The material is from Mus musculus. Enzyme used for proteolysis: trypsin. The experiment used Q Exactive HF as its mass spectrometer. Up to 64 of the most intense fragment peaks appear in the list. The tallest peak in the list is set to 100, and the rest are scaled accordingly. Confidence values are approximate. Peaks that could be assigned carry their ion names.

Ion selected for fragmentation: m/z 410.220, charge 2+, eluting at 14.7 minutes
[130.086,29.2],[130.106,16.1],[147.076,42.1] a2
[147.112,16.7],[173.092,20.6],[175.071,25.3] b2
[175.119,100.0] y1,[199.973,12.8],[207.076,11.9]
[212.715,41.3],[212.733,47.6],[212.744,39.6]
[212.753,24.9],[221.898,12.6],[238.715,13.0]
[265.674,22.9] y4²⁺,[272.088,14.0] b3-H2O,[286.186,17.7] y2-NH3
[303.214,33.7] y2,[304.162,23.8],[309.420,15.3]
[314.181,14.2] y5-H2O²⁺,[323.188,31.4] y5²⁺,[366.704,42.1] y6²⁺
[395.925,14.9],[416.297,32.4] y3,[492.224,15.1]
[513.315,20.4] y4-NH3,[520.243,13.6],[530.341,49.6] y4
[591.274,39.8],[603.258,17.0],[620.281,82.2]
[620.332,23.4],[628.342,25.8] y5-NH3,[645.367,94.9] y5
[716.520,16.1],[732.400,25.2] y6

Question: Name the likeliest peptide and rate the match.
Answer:
* SSDNIKR 0.99

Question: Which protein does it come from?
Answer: Histone-lysine N-methyltransferase, H3 lysine-36 specific (Nsd1, O88491), residues 399 to 405.

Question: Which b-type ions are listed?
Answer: b2.